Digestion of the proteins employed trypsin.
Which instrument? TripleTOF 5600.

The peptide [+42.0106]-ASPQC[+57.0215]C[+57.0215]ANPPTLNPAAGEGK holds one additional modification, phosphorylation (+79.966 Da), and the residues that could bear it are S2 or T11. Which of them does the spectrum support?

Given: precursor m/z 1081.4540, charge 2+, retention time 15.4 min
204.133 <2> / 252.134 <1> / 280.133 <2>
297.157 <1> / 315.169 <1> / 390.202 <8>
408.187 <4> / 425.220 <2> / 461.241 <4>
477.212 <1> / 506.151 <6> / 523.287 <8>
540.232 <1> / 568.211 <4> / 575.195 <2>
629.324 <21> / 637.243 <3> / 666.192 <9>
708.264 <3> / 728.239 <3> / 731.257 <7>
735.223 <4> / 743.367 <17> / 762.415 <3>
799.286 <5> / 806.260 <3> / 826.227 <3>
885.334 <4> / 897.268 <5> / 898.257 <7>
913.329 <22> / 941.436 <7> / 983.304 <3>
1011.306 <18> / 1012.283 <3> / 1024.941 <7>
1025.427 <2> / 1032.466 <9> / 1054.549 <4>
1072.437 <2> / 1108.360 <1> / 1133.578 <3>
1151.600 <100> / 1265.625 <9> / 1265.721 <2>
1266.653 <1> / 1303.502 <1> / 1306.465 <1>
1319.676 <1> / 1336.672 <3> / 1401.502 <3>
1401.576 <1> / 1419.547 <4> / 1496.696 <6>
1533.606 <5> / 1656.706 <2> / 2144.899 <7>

Ion evidence (b8 at 1011.306, y12 at 1151.600 and y13 at 1265.625) fits S2, not T11. The peptide is [+42.0106]-AS[+79.9663]PQC[+57.0215]C[+57.0215]ANPPTLNPAAGEGK, with the modification on S2.

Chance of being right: 0.99
Ion assignments:
  204.133 y2
  390.202 y4
  461.241 y5
  629.324 y7
  743.367 y8
  1054.549 y11
  1151.600 y12
  1265.625 y13
  1336.672 y14
  1496.696 y15
  941.436 y18(2+)
  1024.941 y19(2+)
  666.192 b5
  826.227 b6
  897.268 b7
  1011.306 b8
  1108.360 b9
  1306.465 b11
  1419.547 b12
  1533.606 b13
  315.169 y3-18
  1133.578 y12-18
  1319.676 y14-17
  280.133 b3-98
  408.187 b4-98
  568.211 b5-98
  728.239 b6-98
  799.286 b7-98
  913.329 b8-98
  983.304 a8
  1032.466 p-98(2+)
  1072.437 p-18(2+)
  297.157 PAAG internal
  506.151 C[+57.0215]C[+57.0215]AN internal
  523.287 PPTLN internal
  731.257 PQC[+57.0215]C[+57.0215]AN internal